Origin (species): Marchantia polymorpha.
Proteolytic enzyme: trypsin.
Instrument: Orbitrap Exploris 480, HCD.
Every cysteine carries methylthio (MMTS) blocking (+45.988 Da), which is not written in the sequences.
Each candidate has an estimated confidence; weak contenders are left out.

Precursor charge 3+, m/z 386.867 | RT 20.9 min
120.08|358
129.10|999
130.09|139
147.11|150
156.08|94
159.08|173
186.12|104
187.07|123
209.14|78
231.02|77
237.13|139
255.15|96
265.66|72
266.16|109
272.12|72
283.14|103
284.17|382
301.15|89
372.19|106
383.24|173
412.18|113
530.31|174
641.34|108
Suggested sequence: GKDAEQFVHK
Assignment confidence: 0.99
Alternative assignments: none in contention
Molecular formula: C51H79N15O16; Share of listed intensity explained: 89%; Backbone bonds with an ion: 7 of 9; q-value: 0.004; Precursor neutral mass: 1157.579 Da; Cleavage: one end was not made by the enzyme; Order not fixed by the main ion series: G1-K2, E5-Q6
Interpreted peaks: y1-H2O 129.10 | y2 284.17 | imm(F) 120.08 | y4 530.31 | int. DA-CO 159.08 | y3 383.24 | y1 147.11 | y1-NH3 130.09 | int. VH 237.13 | int. DA 187.07 | y2-H2O 266.16 | y5-NH3 641.34 | b4 372.19 | b2 186.12 | b3-H2O 283.14 | b3 301.15 | int. VH-CO 209.14 | y4++ 265.66